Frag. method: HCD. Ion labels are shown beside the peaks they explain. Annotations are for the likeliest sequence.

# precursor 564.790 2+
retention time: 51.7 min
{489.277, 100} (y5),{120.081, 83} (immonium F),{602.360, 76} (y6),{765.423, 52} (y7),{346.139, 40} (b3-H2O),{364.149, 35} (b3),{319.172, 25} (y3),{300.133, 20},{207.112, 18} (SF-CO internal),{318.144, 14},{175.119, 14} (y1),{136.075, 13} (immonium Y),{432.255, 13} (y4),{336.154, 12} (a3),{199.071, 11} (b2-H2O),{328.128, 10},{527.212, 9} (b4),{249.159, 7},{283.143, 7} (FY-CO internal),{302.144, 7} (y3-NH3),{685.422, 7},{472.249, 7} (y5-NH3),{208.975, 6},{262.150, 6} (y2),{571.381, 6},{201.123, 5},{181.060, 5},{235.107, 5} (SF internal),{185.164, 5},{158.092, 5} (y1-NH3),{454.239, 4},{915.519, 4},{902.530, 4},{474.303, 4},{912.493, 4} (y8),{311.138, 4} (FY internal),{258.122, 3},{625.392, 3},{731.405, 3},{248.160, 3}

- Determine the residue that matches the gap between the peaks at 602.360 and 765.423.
  The match is tyrosine (Y): gap 163.063, residue mass 163.063.

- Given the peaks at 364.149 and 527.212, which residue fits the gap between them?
  Gap 163.063: tyrosine (Y), residue mass 163.063.

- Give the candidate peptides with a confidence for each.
  [Acetyl]-SSFYIGLGSR 90%

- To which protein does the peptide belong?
  Alpha/beta hydrolase domain-containing protein 17A (ABHD17A, Q96GS6), residues 128 to 137; it is shared, with other genes numbering 1.

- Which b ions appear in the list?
  b3 and b4.

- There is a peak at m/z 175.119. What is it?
  The ion y1 gives the peak at m/z 175.119; it corresponds to the last residue (R), charge 1+.

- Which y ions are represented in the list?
  y1, y2, y3, y4, y5, y6, y7 and y8.